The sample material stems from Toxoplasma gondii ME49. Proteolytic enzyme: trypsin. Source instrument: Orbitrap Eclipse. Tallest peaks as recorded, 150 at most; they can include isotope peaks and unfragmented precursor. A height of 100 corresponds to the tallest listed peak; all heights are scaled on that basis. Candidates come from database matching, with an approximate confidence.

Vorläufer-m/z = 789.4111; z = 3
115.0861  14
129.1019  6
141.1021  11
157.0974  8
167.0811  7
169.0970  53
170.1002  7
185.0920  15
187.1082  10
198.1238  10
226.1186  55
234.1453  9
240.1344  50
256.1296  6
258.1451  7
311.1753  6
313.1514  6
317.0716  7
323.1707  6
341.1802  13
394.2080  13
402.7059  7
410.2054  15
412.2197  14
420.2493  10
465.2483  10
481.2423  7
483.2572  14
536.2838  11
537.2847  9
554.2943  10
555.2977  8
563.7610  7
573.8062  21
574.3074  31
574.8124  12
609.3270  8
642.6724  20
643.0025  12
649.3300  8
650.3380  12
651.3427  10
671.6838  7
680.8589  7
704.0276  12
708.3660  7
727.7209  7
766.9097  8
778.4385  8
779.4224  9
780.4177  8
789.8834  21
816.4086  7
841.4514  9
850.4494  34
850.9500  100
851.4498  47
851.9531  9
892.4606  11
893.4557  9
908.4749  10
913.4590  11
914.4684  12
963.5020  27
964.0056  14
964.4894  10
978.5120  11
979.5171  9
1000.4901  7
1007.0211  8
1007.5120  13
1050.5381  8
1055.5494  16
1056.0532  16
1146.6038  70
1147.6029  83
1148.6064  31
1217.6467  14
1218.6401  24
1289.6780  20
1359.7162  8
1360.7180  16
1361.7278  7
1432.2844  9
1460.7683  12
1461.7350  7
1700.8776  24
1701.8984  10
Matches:
#1 VSAPSPQPAATAAAPAAEKTESVSK	confident
Modifications: none
Formula: C101H168N28O37
Calculated mass: 2365.2125 Da
Precursor error: -0.4 ppm
Backbone bonds with an ion: 13 of 24
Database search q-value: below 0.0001
From protein: MIF4G domain-containing protein (TGME49_269180, S8GIM9)
Position in protein: 1068-1092
Protein's organism: Toxoplasma gondii
Measured neutral mass: 2365.211 Da
Order not fixed by the main ion series: V1-S2, P4-P6, P8-A10, P15-A16, A17-E18, T20-E21, S22-V23, S24-K25
Assignments: 129.1019: y1-H2O, 169.0970: b2-H2O, 170.1002: b2-H2O 13C, 187.1082: b2, 234.1453: y2, 240.1344: b3-H2O, 256.1296: internal SAP, 258.1451: b3, 311.1753: internal AAAP, 313.1514: internal SPQ, 323.1707: internal PQP, 341.1802: internal PAAT, 394.2080: internal PQPA, 410.2054: internal PSPQ, 412.2197: internal PAATA, 420.2493: y4, 465.2483: internal PQPAA, 481.2423: y9-NH3 2+, 483.2572: internal PAATAA, 573.8062: y11 2+, 609.3270: y12 2+, 649.3300: b7-H2O, 650.3380: y6, 651.3427: y6 13C, 778.4385: y7, 841.4514: y18-H2O 2+, 850.4494: y18 2+, 914.4684: y19 2+, 978.5120: y9, 979.5171: y9 13C, 1007.5120: b11, 1146.6038: y11, 1147.6029: y11 13C, 1148.6064: y11 13C2, 1217.6467: y12, 1359.7162: y14, 1460.7683: y15